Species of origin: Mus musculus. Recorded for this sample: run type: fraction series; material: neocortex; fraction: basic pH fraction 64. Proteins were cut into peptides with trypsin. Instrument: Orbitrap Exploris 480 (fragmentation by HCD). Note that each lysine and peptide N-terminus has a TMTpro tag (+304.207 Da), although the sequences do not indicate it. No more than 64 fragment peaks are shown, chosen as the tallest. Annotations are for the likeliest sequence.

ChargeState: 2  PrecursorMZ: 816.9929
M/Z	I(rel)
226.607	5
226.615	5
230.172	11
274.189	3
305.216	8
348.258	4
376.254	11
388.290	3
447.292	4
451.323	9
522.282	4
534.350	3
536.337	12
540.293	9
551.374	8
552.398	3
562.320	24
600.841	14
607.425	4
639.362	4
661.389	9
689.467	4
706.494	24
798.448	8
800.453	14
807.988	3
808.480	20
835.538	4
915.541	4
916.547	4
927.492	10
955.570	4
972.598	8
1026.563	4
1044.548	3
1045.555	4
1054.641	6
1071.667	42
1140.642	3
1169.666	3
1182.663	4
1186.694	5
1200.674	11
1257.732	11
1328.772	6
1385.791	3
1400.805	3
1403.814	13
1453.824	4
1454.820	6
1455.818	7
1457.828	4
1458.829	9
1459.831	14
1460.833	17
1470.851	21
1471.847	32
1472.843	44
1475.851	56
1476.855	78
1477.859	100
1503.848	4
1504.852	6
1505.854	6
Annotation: 451.323: y(1) +K, 607.425: y(2) +R, 706.494: y(3) +V, 835.538: y(4) +E, 972.598: y(5) +H, 1071.667: y(6) +V, 536.337: y(6)++, 1186.694: y(7) +D, 1257.732: y(8) +A, 376.254: b(1) +A, 447.292: b(2) +A, 562.320: b(3) +D, 661.389: b(4) +V, 798.448: b(5) +H, 927.492: b(6) +E, 1026.563: b(7) +V, 1182.663: b(8) +R, 689.467: y(3)-NH3, 955.570: y(5)-NH3, 1054.641: y(6)-NH3, 1169.666: y(7)-NH3, 348.258: a(1), 807.988: precursor-H2O++, 808.480: precursor-NH3++, 522.282: internal HEVR, 305.216: tag ion
Likeliest peptide: AADVHEVRK [99%]
Molecular formula: C59[13C]14H123N17[15N]4O20
Monoisotopic mass: 1631.9604 Da
Precursor mass error: +6.6 ppm
Matched intensity: 31%
Cleavages seen: 8 of 8
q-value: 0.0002
Precursor neutral mass: 1631.971 Da
Residues the ladder does not order: none